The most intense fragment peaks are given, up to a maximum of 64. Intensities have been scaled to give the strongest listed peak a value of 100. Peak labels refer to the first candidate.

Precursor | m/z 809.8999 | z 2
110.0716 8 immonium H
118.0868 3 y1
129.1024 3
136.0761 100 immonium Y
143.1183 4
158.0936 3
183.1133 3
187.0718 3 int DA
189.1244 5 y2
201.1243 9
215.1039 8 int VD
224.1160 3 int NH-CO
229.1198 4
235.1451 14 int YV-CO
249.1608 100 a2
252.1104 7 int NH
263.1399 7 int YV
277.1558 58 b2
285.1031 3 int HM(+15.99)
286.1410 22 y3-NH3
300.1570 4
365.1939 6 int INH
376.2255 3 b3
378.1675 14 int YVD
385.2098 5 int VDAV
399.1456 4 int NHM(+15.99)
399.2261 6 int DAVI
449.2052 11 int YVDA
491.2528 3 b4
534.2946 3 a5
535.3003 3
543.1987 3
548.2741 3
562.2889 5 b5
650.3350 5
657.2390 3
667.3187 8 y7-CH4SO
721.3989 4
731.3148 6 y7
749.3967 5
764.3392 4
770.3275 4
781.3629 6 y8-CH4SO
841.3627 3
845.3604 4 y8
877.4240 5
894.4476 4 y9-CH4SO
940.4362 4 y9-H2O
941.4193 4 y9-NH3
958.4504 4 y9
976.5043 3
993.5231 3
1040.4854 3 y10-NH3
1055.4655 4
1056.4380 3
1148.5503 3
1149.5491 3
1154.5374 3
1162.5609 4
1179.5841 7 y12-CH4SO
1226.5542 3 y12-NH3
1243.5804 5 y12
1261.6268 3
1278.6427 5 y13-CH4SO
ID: IYVDAVINHM(+15.99)SGNAV - 95%; alternatively IYVDAVINH(+15.99)MSGNAV - 5%
The doubt is over which residue is modified.
Mods: oxidation on M10
Calculated mass: 1617.7821 Da
Mass error: +1.9 ppm
Explained intensity: 82%
Bonds covered: 9 of 14
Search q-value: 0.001
Peptide ends: one end was not made by the enzyme

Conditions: The protein sample was treated with trypsin for digestion. The fragmentation method was HCD, and the measurements were made on orbitrap.